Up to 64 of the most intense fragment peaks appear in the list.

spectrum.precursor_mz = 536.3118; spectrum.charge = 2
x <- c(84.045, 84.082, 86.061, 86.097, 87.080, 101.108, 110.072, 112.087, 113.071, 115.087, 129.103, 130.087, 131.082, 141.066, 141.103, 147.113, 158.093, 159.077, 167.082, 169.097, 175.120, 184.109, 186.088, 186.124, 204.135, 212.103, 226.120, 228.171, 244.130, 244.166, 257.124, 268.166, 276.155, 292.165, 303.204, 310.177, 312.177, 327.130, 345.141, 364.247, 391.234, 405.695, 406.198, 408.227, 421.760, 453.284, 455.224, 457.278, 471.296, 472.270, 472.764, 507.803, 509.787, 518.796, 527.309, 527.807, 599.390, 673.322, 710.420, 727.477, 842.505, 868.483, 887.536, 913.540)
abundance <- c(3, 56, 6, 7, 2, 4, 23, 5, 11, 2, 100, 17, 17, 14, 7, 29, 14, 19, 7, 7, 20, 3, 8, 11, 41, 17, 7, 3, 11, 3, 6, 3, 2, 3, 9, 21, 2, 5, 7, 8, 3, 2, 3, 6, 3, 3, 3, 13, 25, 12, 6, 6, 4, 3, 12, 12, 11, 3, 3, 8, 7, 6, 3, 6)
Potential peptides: {"GTADKKPAVGK": "99%"}
Modified residues: none | Molecular formula: C46H82N14O15 | Theoretical neutral mass: 1070.6084 Da | Precursor error: +0.6 ppm | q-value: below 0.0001 | Protein's organism: Mus musculus
Marked peaks:
mz,ion
129.10,y1-H2O
84.08,Imm-K-NH3
204.14,y2
147.11,y1
471.30,y5
159.08,b2
131.08,a2
130.09,y1-NH3
212.10,b3-H2O
141.07,b2-H2O
457.28,y9++
527.81,p-H2O++ isotope
527.31,p-H2O++
244.13,DK internal
186.12,y2-H2O
599.39,y6
303.20,y3
364.25,y7++
727.48,y7
141.10,PA-CO internal
169.10,PA internal
842.51,y8
345.14,b4
868.48,b9
913.54,y9
507.80,y10++
327.13,b4-H2O
101.11,Imm-K
421.76,y8++
268.17,PAV internal
292.17,b6-H2O++
455.22,b5-H2O

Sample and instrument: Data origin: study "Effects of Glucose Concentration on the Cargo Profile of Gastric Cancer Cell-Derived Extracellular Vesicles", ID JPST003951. Organism: Mus musculus. Sample conditions: strain: GAN-KP gastric cancer cells; material: extracellular vesicles from conditioned medium. Enzymatic digestion was performed using trypsin. Run on Q Exactive.